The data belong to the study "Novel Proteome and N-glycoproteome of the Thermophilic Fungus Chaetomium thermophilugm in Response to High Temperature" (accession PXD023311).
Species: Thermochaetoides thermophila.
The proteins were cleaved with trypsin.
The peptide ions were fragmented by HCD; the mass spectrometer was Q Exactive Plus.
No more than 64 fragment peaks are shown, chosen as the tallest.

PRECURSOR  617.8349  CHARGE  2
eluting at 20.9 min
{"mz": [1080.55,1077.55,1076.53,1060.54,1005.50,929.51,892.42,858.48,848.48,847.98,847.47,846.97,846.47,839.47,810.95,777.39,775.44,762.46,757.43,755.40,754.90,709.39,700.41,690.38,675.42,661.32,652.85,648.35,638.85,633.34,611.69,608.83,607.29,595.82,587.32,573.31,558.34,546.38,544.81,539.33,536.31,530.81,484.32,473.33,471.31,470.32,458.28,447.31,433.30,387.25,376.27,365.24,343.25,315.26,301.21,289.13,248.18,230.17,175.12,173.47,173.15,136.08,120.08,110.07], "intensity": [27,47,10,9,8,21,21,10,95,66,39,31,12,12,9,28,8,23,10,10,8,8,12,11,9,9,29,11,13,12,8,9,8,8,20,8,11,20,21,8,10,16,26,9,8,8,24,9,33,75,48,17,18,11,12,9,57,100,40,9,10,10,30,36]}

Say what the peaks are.
mz,ion
175.12,y1
648.35,y6
777.39,y7
892.42,y8
343.25,b1
458.28,b2
587.32,b3
700.41,b4
757.43,b5
858.48,b6
929.51,b7
289.13,y2-NH3
315.26,a1
608.83,precursor-H2O(2+)
230.17,tag ion

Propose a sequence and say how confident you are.
(tmt)-IDEIGTAMR - 99%

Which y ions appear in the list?
y1, y6, y7 and y8.

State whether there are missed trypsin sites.
None were missed.

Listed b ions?
b1, b2, b3, b4, b5, b6 and b7.